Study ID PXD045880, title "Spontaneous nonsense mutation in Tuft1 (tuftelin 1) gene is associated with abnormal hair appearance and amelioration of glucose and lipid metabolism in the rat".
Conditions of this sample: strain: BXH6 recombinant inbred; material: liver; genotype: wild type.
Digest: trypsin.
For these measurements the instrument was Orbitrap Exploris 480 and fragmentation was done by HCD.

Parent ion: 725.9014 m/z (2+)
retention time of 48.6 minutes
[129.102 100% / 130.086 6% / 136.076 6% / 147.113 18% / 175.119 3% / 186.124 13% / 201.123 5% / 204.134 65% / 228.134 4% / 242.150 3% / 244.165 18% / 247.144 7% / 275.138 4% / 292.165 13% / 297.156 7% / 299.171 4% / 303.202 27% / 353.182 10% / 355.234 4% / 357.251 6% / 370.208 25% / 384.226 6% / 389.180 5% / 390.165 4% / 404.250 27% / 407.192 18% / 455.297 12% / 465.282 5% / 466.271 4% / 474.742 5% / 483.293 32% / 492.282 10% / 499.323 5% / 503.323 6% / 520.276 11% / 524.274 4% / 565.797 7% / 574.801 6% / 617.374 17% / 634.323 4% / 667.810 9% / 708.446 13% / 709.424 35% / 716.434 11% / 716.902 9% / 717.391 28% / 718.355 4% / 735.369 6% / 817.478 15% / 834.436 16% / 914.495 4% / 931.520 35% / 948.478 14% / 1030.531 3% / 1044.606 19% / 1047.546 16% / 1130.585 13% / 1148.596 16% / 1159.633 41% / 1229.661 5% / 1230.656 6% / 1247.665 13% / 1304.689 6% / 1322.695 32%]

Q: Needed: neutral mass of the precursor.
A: A neutral mass of 1449.788 Da follows from (m/z − 1.00728) × 2.

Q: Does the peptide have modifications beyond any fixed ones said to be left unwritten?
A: No, there is none to report.

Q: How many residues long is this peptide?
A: A total of 13 residues.

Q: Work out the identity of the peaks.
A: 147.113 (y1+), 204.134 (y2+), 303.202 (y3+), 404.250 (y4+), 503.323 (y5+), 716.434 (y7+), 817.478 (y8+), 931.520 (y9+), 1044.606 (y10+), 1159.633 (y11+), 1322.695 (y12+), 292.165 (b2+), 407.192 (b3+), 520.276 (b4+), 634.323 (b5+), 735.369 (b6+), 834.436 (b7+), 948.478 (b8+), 474.742 (b8++), 1047.546 (b9+), 524.274 (b9++), 1148.596 (b10+), 574.801 (b10++), 1247.665 (b11+), 1304.689 (b12+), 129.102 (y1-H2O+), 130.086 (y1-NH3+), 186.124 (y2-H2O+), 914.495 (y9-NH3+), 275.138 (b2-NH3+), 389.180 (b3-H2O+), 390.165 (b3-NH3+), 1130.585 (b10-H2O+), 565.797 (b10-H2O++), 1229.661 (b11-H2O+), 492.282 (a4+), 717.391 (precursor-NH3++), 201.123 (TV internal), 228.134 (IN internal), 136.076 (imm. Y), 1230.656 (b11-H2O+ isotope)

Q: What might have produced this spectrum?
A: KYDINTVNVTVGK, 99%

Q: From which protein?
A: Alpha-aminoadipic semialdehyde synthase, mitochondrial (Aass, A2VCW9), residues 523 to 535 (shared; other genes: 1).

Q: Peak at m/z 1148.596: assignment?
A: Assignment for m/z 1148.596: b10+, i.e. the first 10 residues (KYDINTVNVT), charge 1+.